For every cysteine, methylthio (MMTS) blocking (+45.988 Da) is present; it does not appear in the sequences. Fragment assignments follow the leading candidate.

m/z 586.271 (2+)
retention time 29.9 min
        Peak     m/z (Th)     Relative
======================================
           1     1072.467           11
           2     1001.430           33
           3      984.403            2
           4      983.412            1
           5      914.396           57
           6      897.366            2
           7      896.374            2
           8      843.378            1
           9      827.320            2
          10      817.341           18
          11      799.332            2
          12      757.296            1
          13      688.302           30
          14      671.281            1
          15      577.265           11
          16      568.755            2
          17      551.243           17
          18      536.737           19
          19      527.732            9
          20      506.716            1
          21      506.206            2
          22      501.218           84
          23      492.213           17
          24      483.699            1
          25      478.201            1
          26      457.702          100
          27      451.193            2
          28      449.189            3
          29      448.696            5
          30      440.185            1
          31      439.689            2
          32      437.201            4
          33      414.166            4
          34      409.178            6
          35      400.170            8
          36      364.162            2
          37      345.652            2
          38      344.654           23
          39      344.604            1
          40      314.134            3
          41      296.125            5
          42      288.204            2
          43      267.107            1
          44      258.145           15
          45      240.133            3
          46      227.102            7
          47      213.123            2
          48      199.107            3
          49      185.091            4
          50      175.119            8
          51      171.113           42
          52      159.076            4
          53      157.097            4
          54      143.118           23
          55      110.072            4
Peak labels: y1 +R at 175.119; y2 +L at 288.204; y3 +C at 437.201; y4 +N at 551.243; y5 +H at 688.302; y5²⁺ at 344.654; y6 +E at 817.341; y6²⁺ at 409.178; y7 +P at 914.396; y7²⁺ at 457.702; y8 +S at 1001.430; y8²⁺ at 501.218; y9 +A at 1072.467; y9²⁺ at 536.737; b2 +VA at 171.113; b3 +S at 258.145; y5-NH3 at 671.281; y6-H2O at 799.332; y6-H2O²⁺ at 400.170; y7-NH3 at 897.366; y7-H2O²⁺ at 448.696; y7-NH3²⁺ at 449.189; y8-H2O at 983.412; y8-NH3 at 984.403; y8-H2O²⁺ at 492.213; y9-H2O²⁺ at 527.732; b3-H2O at 240.133; a2 at 143.118; precursor-H2O²⁺ at 577.265; int SP-CO at 157.097; int AS at 159.076; int SP at 185.091; int PE-CO at 199.107; int PE at 227.102; int EH at 267.107; int SPE-H2O at 296.125; int SPE at 314.134; int PEH at 364.162; int SPEH at 451.193; H immonium at 110.072
Ranking:
1) VASPEHNCLR	secure
PTMs: only the fixed ones
Calculated mass: 1170.5274 Da
Matched intensity: 96%
Bond coverage: 9 of 9
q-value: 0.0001
Order not fixed by the main ion series: none

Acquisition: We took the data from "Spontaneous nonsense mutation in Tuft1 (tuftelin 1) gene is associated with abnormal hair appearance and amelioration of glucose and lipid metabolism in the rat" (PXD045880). This sample is of Rattus norvegicus origin. Experimental condition: strain: BXH6 recombinant inbred; material: liver; genotype: Tuft1 nonsense mutant. Protease for the digest: trypsin. Mass spectrometer Orbitrap Exploris 480, fragmentation HCD.